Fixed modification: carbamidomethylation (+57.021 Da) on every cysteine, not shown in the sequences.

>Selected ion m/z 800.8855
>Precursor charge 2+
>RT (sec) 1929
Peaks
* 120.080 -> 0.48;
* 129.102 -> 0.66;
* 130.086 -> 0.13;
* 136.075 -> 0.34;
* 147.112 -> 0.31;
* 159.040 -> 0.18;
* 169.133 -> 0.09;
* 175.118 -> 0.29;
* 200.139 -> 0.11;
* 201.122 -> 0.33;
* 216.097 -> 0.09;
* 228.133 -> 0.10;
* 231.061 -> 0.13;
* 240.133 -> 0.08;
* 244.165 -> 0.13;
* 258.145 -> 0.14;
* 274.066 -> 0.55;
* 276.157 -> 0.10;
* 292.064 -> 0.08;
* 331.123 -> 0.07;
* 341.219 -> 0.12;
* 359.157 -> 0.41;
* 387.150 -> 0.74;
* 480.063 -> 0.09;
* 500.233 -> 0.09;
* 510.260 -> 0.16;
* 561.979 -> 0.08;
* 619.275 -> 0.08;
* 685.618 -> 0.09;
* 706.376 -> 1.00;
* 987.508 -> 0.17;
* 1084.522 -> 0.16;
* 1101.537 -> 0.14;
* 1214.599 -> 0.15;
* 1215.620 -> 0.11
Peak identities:
y1 147.112
y2 276.157
y4 510.260
y6 706.376
y9 987.508
y10 1101.537
y11 1214.599
b1 159.040
b2 274.066
b3 387.150
b4 500.233
y1-H2O 129.102
y1-NH3 130.086
y2-H2O 258.145
y10-NH3 1084.522
a3 359.157
internal LN-CO 200.139
internal LN 228.133
internal ILN 341.219
immonium F 120.080
Call: [+43.0058]-DDILNGSHPVSFEK 99%
Modified residues: carbamylation on the N-terminus
Chemical formula: C69H105N19O25
Error: +2.2 ppm
Intensity explained: 74%
Precursor neutral mass: 1599.756 Da
Order not shown by the fragments: G6-H8, P9-V10, S11-F12

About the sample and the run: The sample was taken from Homo sapiens. Conditions of this sample: material: lung tissue; clinical group: adjacent non-tumor lung; method: label-free LC-MS/MS, Q Exactive, basic reversed-phase fractionation; fraction: bRPLC fraction 09. Proteins were digested with trypsin. Tandem mass spectra were obtained by HCD.